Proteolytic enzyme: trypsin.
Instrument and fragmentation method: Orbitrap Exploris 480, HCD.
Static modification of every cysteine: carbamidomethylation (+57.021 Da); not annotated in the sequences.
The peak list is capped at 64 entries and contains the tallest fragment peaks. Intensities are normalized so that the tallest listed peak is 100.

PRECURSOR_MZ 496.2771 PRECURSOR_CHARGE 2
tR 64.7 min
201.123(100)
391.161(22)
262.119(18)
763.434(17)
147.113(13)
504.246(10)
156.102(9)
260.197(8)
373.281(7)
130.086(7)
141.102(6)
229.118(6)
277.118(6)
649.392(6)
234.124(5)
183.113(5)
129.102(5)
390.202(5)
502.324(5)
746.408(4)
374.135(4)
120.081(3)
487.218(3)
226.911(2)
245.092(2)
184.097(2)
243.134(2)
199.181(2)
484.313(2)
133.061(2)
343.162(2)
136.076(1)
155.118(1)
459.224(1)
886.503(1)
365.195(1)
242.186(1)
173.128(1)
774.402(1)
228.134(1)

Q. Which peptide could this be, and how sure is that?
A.
* VENFELLK (secure)

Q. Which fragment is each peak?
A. 120.08 immonium F | 129.10 y1-H2O+ | 130.09 y1-NH3+ | 147.11 y1+ | 201.12 a2+ | 229.12 b2+ | 234.12 internal NF-CO | 242.19 y2-H2O+ | 243.13 internal EL | 260.20 y2+ | 262.12 internal NF | 277.12 internal FE | 343.16 b3+ | 373.28 y3+ | 390.20 internal FEL | 391.16 internal ENF | 484.31 y4-H2O+ | 502.32 y4+ | 504.25 internal NFEL | 649.39 y5+ | 746.41 y6-NH3+ | 763.43 y6+

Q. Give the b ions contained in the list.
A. b2 and b3.